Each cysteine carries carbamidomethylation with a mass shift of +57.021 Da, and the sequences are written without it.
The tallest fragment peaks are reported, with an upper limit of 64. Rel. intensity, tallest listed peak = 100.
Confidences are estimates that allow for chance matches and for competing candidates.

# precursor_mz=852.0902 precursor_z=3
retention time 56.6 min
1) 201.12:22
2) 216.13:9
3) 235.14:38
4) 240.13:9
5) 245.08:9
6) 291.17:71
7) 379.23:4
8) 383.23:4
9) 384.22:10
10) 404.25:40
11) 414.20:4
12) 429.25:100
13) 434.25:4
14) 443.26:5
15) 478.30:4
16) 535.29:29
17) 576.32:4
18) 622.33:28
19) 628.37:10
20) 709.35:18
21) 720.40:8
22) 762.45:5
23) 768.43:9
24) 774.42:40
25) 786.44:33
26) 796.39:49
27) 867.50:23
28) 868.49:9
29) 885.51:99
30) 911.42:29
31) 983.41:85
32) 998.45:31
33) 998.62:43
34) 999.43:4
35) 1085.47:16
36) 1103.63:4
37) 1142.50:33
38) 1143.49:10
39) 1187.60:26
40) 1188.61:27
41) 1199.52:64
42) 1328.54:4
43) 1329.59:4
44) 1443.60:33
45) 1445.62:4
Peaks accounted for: int. TV = 201.12; y2-H2O = 216.13; int. DE = 245.08; y3 = 291.17; y4 = 404.25; b8-H2O++ = 434.25; b8++ = 443.26; y5 = 535.29; y6 = 622.33; b5 = 628.37; y7 = 709.35; b7-H2O = 768.43; b7 = 786.44; y8 = 796.39; b8-H2O = 867.50; b8-NH3 = 868.49; b8 = 885.51; y9 = 911.42; y10 = 998.45; y11 = 1085.47; y12 = 1142.50; y13 = 1199.52; y14 = 1328.54; y15 = 1443.60
Proposed sequence: KKEELGTVILDEGGSSDSSSMIGSK - 0.99
Mods: none
Precursor mass error: +0.3 ppm
Explained intensity: 61%
Bond coverage: 16 of 24
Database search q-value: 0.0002
Observed mass: 2553.249 Da
Order taken from the database: K1-L5, G6-T7, G23-K25

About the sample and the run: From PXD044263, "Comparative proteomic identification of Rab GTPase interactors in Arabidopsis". Sample origin: Arabidopsis thaliana. The sample: strain: Col-0; material: roots; treatment: naphthyl acetic acid; dose: 5 µM; time: 3 days after treatment (17 days growth); medium: 0.3x Murashige and Skoog, 1% sucrose, liquid; extract: anti-GFP co-immunoprecipitation of crosslinked microsomes. The protein sample was treated with trypsin for digestion. Acquisition was done on Q Exactive.